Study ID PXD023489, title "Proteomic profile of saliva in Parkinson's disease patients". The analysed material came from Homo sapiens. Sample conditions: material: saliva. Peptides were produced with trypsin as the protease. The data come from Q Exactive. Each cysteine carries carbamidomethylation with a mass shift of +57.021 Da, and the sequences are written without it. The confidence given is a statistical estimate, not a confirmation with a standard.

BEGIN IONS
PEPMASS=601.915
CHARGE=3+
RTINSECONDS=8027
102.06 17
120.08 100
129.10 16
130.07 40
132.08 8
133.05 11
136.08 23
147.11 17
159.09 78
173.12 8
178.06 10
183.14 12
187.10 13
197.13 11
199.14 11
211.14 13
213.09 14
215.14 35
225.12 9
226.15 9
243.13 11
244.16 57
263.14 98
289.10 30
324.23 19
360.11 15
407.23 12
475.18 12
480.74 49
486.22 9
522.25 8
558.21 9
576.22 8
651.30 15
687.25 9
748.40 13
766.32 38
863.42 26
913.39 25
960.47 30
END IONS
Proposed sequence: CQWTEWFDEDYPK
Confidence: 99%
Other contenders: none found
Modified residues: only the fixed ones
Elemental formula: C83H106N18O26S
Calculated monoisotopic mass: 1802.7246 Da
Matched intensity: 49%
Protein: Mucin-5B (MUC5B, Q9HC84)
Protein positions: 1507-1519
Taxon: Homo sapiens
Observed mass: 1802.723 Da
Residues whose order the peaks leave open: C1-Q2, E5-W6
Fragment assignments: 102.06 is E immonium, 120.08 is F immonium, 136.08 is Y immonium, 147.11 is y1, 159.09 is W immonium, 226.15 is y2-H2O, 244.16 is y2, 289.10 is b2, 407.23 is y3, 475.18 is b3, 522.25 is y4, 558.21 is b4-H2O, 576.22 is b4, 651.30 is y5, 687.25 is b5-H2O, 766.32 is y6, 913.39 is y7